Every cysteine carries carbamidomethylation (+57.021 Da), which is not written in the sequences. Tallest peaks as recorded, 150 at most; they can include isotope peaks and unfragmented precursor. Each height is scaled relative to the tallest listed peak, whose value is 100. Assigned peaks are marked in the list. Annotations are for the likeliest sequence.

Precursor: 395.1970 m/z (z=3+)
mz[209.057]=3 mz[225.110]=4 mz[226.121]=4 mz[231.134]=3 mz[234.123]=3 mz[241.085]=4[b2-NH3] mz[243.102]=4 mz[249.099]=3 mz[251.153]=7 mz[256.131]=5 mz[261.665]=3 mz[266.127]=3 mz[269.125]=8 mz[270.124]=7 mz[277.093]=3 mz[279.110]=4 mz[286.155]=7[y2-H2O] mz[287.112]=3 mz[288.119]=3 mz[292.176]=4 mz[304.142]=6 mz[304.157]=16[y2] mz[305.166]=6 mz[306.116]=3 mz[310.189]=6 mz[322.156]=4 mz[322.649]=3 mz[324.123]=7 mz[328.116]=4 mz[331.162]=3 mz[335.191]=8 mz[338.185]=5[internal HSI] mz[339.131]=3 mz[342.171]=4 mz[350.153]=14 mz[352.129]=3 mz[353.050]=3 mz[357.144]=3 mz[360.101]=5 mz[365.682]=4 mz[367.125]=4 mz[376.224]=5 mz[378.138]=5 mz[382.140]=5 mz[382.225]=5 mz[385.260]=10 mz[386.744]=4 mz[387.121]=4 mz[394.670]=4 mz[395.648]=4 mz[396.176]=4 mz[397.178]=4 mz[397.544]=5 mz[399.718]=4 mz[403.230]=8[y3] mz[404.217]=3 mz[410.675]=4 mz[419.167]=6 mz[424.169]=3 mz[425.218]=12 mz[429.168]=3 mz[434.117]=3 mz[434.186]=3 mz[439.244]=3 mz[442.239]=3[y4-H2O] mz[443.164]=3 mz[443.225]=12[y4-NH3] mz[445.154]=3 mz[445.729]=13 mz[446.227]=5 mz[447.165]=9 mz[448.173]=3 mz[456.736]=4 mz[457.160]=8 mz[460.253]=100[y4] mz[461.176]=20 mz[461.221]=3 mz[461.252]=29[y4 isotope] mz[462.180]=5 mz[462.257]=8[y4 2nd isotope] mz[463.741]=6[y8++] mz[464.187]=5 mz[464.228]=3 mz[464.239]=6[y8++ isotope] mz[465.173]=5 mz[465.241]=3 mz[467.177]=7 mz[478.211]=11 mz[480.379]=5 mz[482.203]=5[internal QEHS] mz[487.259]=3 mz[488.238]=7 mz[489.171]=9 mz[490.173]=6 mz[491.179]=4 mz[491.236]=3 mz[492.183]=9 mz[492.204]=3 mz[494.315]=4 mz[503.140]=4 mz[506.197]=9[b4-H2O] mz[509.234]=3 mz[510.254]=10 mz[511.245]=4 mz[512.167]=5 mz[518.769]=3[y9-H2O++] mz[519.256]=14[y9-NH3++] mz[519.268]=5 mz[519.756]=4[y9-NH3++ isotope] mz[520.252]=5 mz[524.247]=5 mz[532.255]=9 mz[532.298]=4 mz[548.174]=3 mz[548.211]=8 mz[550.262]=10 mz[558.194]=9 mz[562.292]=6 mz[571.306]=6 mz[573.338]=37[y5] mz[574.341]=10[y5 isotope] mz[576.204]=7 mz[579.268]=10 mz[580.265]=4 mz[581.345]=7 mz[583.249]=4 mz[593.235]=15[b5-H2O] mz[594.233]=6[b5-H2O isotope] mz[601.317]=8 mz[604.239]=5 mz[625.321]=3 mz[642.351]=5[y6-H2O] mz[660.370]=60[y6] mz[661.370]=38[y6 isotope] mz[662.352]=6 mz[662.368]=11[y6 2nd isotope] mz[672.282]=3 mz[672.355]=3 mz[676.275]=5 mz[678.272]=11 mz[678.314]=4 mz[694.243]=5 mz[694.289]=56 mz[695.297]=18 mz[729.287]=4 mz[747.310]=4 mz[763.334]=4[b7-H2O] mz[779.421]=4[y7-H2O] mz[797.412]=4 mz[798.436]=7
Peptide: EQEHSIGVER
Confidence: 0.99
Modifications: none
Theoretical neutral mass: 1182.5629 Da
Error: +5.3 ppm
Bonds covered: 6 of 9
Residues whose order the peaks leave open: E1-Q2, E3-H4, E9-R10

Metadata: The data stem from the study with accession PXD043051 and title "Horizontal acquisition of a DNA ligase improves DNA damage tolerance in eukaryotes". Derived from Adineta vaga. Conditions of this sample: material: whole animal soluble protein extract. Enzyme used for proteolysis: trypsin. Recorded on timsTOF Pro.